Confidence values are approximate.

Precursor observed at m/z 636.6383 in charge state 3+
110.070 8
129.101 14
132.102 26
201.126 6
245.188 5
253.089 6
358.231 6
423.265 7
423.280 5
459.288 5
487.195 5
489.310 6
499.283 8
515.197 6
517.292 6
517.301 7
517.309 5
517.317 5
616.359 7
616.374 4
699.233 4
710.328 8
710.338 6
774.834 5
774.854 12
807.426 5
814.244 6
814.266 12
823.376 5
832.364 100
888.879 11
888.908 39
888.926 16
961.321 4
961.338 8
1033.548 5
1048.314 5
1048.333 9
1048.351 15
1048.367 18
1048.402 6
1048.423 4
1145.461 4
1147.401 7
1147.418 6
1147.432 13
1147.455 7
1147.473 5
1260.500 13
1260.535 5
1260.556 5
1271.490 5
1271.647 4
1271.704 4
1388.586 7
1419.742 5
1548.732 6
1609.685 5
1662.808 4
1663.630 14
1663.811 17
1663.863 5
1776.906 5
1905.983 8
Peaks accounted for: imm(H) (110.070), y1 (132.102), y2 (245.188), internal-SFHD (487.195), a5 (489.310), b5 (517.301), b6 (616.374), b13 2+ (710.328), b14 2+ (774.854), b15 2+ (832.364), b16 2+ (888.908)
Likeliest peptide: SSTKLVSFHDDSDEDLL [highly likely]
PTMs: none
Molecular formula: C81H126N20O33
Intensity explained: 36%
Backbone bonds with an ion: 6 of 16
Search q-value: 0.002
Measured neutral mass: 1906.893 Da
Order not shown by the fragments: S1-L5, S7-D13

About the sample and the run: The sample under study is from Homo sapiens. Recorded for this sample: run type: fraction series; strain: IHW09004; material: HLA-homozygous B lymphoblastoid cells; medium: RPMI with 15% fetal bovine serum and sodium pyruvate; extract: HLA-DQ-bound peptides (SPVL3 antibody affinity eluate); fraction: RP-HPLC fraction 21. Note that the peptides were measured with no protease digestion. Instrument | TripleTOF 5600.